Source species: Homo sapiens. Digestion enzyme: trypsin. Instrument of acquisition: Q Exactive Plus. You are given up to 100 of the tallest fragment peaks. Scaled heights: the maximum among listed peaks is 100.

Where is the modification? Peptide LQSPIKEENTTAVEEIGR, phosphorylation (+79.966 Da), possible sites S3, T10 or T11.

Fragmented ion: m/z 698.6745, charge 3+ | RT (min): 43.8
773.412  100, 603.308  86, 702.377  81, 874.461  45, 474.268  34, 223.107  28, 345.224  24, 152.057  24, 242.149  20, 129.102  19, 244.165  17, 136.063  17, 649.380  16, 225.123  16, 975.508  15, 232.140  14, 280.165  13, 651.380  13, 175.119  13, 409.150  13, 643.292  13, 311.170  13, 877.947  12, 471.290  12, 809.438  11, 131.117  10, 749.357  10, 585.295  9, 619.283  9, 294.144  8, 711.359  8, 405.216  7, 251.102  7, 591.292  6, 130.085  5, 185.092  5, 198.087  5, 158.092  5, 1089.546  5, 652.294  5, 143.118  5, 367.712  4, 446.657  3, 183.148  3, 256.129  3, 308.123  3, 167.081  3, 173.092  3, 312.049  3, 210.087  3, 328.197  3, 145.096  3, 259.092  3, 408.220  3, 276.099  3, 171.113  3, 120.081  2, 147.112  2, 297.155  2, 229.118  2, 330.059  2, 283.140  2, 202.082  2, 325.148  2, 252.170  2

The modification sits at S3, so the peptide is LQS[Phospho]PIKEENTTAVEEIGR. b3+ at 409.150, b5+ at 619.283 and y9+ at 975.508: consistent with S3, not with T10. The observation of b3+ at 409.150, y8+ at 874.461 and y9+ at 975.508 is consistent with S3 and inconsistent with T11.

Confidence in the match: confident, 99%
What each peak is: 143.118 [int AV-CO] | 145.096 [int TA-CO] | 158.092 [y1-NH3+] | 171.113 [int AV] | 173.092 [int TA] | 175.119 [y1+] | 225.123 [b2-NH3+] | 229.118 [int VE] | 232.140 [y2+] | 242.149 [b2+] | 259.092 [int EE] | 311.170 [b3-H3PO4+] | 328.197 [y3-NH3+] | 345.224 [y3+] | 408.220 [b4-H3PO4+] | 409.150 [b3+] | 474.268 [y4+] | 585.295 [y5-H2O+] | 591.292 [a5+] | 603.308 [y5+] | 619.283 [b5+] | 652.294 [b11-H2O++] | 702.377 [y6+] | 773.412 [y7+] | 874.461 [y8+] | 877.947 [y16-H3PO4++] | 975.508 [y9+] | 1089.546 [y10+]